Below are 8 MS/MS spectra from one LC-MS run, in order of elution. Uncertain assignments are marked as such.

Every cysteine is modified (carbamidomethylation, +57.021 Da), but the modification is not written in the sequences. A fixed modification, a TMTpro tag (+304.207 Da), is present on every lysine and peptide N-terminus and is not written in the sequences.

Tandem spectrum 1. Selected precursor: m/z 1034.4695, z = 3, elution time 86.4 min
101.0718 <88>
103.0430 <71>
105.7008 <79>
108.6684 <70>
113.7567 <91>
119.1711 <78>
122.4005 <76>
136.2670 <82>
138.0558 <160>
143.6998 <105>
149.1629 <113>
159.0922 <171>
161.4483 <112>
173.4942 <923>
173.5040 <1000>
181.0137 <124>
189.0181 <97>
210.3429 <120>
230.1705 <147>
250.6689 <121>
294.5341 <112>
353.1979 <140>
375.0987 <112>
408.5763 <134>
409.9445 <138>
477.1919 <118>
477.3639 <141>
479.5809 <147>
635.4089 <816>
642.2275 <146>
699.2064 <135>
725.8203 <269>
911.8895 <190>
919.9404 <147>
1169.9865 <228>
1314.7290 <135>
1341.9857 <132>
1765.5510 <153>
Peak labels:
101.07 immonium Q
159.09 immonium W
353.20 b3 2+
635.41 y3
725.82 b9 2+
911.89 b12 2+
1169.99 b16 2+
Match: REDEDEENEWGEEEEEQPSK
Conf.: 0.90
Other candidates: none
Modified residues: only the fixed ones | Elemental formula: C116[13C]14H195N29[15N]4O54 | Calculated mass: 3100.3878 Da | Precursor error: -0.4 ppm | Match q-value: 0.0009 | Source protein: Spliceosome associated factor 3, U4/U6 recycling protein (Sart3, Q9JLI8) | Position in protein: 625-644

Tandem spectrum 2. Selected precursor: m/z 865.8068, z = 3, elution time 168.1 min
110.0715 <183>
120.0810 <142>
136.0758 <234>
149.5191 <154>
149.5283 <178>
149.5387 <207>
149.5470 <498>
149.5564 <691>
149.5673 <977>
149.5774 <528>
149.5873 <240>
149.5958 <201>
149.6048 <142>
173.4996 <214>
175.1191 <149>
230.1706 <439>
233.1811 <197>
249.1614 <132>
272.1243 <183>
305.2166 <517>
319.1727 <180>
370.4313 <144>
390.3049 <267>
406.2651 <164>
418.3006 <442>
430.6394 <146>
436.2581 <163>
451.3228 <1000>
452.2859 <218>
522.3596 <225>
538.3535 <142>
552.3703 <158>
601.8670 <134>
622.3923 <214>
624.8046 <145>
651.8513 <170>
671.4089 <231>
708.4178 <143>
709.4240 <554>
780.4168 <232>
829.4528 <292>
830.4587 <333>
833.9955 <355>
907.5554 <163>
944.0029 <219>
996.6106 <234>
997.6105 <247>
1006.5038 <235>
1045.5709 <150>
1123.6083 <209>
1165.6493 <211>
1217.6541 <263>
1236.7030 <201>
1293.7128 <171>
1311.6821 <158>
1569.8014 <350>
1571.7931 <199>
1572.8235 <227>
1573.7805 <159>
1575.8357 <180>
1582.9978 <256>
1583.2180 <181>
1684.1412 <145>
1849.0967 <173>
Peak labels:
110.07 immonium H
120.08 immonium F
136.08 immonium Y
305.22 tag ion
451.32 y1
452.29 b1
552.37 y2
622.39 b3
651.85 y9 2+
709.42 b4
780.42 b12 2+
907.56 y6
944.00 y15 2+
1123.61 b8
1165.65 y8
1236.70 b9
1293.71 b10
Match: FIGSPPGYIGHEEGGQLTK
Conf.: 0.99
Other candidates: none
Modified residues: only the fixed ones | Elemental formula: C106[13C]14H185N25[15N]4O34 | Calculated mass: 2594.3990 Da | Precursor error: -0.2 ppm | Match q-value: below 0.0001 | Source protein: Mitochondrial disaggregase (Clpb, Q60649) | Position in protein: 393-411

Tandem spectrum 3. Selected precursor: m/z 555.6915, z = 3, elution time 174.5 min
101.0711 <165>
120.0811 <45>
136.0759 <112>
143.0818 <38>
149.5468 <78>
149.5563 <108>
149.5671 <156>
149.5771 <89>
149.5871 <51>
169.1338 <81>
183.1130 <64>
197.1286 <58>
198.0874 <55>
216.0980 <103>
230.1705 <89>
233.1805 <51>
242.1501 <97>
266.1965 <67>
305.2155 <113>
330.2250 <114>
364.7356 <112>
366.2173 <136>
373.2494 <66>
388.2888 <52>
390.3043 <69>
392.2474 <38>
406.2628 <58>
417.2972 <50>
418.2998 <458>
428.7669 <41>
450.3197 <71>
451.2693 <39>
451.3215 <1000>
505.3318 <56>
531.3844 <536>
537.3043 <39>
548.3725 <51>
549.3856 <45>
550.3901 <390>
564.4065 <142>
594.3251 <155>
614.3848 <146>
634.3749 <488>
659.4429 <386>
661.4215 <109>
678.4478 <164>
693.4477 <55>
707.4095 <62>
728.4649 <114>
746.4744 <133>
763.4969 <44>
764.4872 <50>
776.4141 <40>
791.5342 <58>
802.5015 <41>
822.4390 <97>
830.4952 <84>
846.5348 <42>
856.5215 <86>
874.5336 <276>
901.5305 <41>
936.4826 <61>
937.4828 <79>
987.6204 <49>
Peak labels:
101.07 immonium Q
198.09 internal QS-H2O
216.10 internal QS
242.15 internal LQ
305.22 tag ion
390.30 a1
418.30 b1
451.32 y1
531.38 b2
550.39 y2
659.44 b3
661.42 y3-NH3
678.45 y3
728.46 b4-H2O
746.47 b4
791.53 y4
846.53 a5
856.52 b5-H2O
874.53 b5
987.62 b6
Match: LLQSQLQVK
Conf.: 0.99
Other candidates: none
Modified residues: only the fixed ones | Elemental formula: C63[13C]14H135N15[15N]4O20 | Calculated mass: 1664.0482 Da | Precursor error: +2.7 ppm | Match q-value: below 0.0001 | Source protein: Splicing factor 45 (Rbm17, Q8JZX4) | Position in protein: 25-33

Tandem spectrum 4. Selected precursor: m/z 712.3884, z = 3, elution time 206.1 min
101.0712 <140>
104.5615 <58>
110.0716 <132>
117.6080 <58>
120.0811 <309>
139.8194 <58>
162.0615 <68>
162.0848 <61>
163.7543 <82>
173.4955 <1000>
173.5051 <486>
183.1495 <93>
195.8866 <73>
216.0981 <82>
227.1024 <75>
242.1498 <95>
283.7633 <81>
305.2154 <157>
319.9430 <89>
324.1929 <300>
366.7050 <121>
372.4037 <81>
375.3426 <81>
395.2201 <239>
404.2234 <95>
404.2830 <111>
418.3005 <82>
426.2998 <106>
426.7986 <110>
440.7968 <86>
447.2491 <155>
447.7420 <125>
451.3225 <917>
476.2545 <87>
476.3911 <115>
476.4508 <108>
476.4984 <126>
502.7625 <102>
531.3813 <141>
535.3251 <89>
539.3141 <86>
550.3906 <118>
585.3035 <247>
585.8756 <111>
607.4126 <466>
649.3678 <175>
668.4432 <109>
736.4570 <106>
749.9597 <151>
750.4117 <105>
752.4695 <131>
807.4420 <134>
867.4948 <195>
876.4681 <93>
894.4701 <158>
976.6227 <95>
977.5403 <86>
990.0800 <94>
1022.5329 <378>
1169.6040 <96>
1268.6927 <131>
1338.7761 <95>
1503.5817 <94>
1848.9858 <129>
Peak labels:
101.07 immonium Q
120.08 immonium F
305.22 tag ion
404.28 b1
451.32 y1
535.33 b2
550.39 y2
607.41 y3
649.37 b3
736.46 y4
750.41 b4
807.44 b5
867.49 y5
876.47 b6-H2O
894.47 b6
1022.53 b7
1169.60 b8
Match: VMNTGSQFVMEGVK
Conf.: 0.99
Other candidates: none
Modified residues: only the fixed ones | Elemental formula: C81[13C]14H157N19[15N]4O27S2 | Calculated mass: 2134.1412 Da | Precursor error: +1.0 ppm | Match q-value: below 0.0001 | Source protein: Sec1 family domain-containing protein 1 (Scfd1, Q8BRF7) | Position in protein: 520-533

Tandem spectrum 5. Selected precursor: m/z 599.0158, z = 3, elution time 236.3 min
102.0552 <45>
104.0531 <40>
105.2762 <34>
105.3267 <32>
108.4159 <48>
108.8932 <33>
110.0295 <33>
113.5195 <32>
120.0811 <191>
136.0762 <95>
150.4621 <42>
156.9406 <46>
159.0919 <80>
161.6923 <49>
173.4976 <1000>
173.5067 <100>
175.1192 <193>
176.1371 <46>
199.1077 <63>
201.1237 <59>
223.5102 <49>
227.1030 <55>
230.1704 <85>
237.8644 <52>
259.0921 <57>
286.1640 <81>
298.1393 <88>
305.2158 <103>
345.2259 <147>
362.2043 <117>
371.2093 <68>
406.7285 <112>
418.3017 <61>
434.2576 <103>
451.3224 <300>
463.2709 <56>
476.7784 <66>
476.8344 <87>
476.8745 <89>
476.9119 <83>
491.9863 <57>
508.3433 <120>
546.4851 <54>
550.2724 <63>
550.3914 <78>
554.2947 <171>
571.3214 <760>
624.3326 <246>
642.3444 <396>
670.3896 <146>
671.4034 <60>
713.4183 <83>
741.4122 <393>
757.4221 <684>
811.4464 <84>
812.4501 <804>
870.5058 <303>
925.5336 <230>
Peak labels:
102.06 immonium E
136.08 immonium Y
175.12 y1
199.11 internal PE-CO
201.12 internal LS
227.10 internal PE
286.16 y5 2+
298.14 internal PEA
305.22 tag ion
345.23 y3
554.29 y5-NH3
571.32 y5
624.33 b3-H2O
642.34 b3
670.39 y6
713.42 a4
741.41 b4
757.42 y7
812.45 b5
870.51 y8
925.53 b6
Match: SYSVALLSVPEAVR
Conf.: 0.99
Other candidates: none
Modified residues: only the fixed ones | Elemental formula: C75[13C]7H136N18[15N]2O24 | Calculated mass: 1794.0212 Da | Precursor error: +2.4 ppm | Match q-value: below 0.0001 | Source protein: Chondroitin sulfate proteoglycan 4 (Cspg4, Q8VHY0) | Position in protein: 2175-2188

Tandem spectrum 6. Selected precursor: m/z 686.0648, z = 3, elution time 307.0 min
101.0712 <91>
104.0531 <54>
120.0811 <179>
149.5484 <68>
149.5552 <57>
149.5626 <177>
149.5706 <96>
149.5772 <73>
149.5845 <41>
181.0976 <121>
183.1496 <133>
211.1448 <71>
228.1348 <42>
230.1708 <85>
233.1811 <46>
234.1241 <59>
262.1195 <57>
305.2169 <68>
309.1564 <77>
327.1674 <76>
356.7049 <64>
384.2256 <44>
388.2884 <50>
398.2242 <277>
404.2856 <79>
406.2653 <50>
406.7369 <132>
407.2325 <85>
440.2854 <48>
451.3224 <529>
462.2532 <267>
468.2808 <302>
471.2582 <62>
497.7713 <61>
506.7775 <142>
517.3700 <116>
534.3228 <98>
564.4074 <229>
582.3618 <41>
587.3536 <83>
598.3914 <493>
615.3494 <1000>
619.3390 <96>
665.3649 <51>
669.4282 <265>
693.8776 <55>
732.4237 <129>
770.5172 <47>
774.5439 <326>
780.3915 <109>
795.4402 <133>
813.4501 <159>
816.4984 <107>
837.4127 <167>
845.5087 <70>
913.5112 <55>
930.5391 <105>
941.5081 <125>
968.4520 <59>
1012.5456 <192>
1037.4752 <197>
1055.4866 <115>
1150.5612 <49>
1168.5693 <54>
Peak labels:
101.07 immonium Q
104.05 immonium M
305.22 tag ion
451.32 y1
582.36 y2
619.34 b3
732.42 b4
845.51 b5
Match: ANELLQVIDSSMK
Conf.: 0.70
Other candidates: something unlisted - 0.30

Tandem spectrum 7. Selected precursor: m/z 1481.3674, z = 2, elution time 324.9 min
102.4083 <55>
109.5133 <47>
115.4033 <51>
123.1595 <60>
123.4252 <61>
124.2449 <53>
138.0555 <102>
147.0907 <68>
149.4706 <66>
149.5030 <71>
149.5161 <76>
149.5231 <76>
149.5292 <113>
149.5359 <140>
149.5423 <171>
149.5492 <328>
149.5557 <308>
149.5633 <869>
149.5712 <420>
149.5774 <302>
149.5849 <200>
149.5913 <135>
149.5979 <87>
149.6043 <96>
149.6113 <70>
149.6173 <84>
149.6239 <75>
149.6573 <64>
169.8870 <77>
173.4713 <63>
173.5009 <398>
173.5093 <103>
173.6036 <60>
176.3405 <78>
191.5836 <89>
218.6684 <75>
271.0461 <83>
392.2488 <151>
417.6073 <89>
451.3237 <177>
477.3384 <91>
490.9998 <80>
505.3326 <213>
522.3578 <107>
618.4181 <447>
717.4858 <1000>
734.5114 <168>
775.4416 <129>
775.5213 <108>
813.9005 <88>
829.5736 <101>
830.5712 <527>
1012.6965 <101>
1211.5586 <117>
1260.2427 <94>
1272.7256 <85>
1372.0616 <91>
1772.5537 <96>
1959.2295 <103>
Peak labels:
392.25 b1
451.32 y1
477.34 a2
505.33 b2
522.36 y2
618.42 b3
717.49 b4
734.51 y4
830.57 b5
Match: SLLVIPNTLAVNAAQDSTDLVAK
Conf.: 0.90
Other candidates: none
Modified residues: only the fixed ones | Elemental formula: C119[13C]14H227N29[15N]4O41 | Calculated mass: 2960.7043 Da | Precursor error: +5.4 ppm | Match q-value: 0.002 | Source protein: T-complex protein 1 subunit alpha (Tcp1, P11983) | Position in protein: 444-466

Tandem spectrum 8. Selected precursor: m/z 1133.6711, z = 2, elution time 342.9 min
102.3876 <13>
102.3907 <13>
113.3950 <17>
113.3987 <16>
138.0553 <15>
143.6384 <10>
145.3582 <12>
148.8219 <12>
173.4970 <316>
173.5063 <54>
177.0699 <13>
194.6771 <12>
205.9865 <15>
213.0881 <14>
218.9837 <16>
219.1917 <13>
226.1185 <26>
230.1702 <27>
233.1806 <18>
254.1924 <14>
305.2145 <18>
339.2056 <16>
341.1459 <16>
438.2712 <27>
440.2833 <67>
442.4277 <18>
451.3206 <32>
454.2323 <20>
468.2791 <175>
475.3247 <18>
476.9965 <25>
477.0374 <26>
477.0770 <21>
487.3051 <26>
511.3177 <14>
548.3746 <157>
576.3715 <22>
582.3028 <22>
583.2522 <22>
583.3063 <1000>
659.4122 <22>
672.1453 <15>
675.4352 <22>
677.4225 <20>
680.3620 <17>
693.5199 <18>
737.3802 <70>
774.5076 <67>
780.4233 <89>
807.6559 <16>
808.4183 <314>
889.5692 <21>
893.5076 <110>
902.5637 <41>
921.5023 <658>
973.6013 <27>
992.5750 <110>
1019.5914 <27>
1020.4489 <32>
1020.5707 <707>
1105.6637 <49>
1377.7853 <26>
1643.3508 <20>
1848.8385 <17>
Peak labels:
305.21 tag ion
451.32 y1
475.32 b2
548.37 y2
576.37 b3
659.41 y3-H2O
675.44 b4
677.42 y3
774.51 b5
889.57 y5
902.56 b6
973.60 b7
1377.79 b10
Match: GLTVVQAFQELVEPK
Conf.: 0.90
Other candidates: none
Modified residues: only the fixed ones | Elemental formula: C92[13C]14H174N20[15N]4O29 | Calculated mass: 2265.3230 Da | Precursor error: +2.1 ppm | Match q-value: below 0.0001 | Source protein: Farnesyl pyrophosphate synthase (Fdps, Q920E5) | Position in protein: 61-75

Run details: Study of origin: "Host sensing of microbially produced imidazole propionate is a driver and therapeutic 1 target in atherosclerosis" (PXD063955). Species of origin: Mus musculus. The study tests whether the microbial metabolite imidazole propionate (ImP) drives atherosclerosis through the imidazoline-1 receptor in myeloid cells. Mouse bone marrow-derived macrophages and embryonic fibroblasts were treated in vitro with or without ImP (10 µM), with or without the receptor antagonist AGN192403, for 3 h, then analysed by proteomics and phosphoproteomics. Enzyme used for proteolysis: trypsin. Setup: Orbitrap Fusion, HCD.